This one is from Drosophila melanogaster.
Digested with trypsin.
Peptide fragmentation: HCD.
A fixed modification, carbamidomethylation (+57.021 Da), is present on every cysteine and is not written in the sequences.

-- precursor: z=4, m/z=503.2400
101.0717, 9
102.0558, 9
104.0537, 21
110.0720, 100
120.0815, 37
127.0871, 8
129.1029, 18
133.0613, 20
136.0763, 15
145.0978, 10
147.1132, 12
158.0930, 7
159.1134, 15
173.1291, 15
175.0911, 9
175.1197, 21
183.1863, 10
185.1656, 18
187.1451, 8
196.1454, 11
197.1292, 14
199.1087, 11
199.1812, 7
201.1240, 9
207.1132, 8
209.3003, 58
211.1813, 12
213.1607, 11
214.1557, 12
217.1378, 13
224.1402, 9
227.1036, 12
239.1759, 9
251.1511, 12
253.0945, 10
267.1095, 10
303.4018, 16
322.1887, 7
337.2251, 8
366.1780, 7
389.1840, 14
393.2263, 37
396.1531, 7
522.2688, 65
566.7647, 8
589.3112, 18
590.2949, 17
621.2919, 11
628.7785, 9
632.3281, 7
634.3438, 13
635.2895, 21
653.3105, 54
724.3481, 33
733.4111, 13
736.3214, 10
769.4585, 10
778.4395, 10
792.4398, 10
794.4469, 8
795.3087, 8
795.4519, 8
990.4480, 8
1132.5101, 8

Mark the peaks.
101.0717 a1 | 102.0558 immonium E | 104.0537 immonium M | 110.0720 immonium H | 120.0815 immonium F | 158.0930 y1-NH3 | 175.1197 y1 | 214.1557 a2 | 224.1402 b2-H2O | 251.1511 internal-LH | 253.0945 internal-HD | 267.1095 internal-HE | 322.1887 y2 | 337.2251 b3-H2O | 366.1780 internal-LHD | 393.2263 y3 | 396.1531 internal-HEE | 522.2688 y4 | 566.7647 b9-NH3++ | 589.3112 b5-H2O | 590.2949 b5-NH3 | 628.7785 y10++ | 653.3105 y5 | 724.3481 y6 | 736.3214 b12-NH3++ | 990.4480 y8 | 1132.5101 b9-NH3

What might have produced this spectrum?
QLLHDFHEEHAMEAFR [high, 99%]

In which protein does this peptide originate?
Electrogenic aspartate/glutamate antiporter Aralar, mitochondrial (Aralar, Q9VA73), residues 171 to 186; the same sequence is also encoded elsewhere (other genes: 1).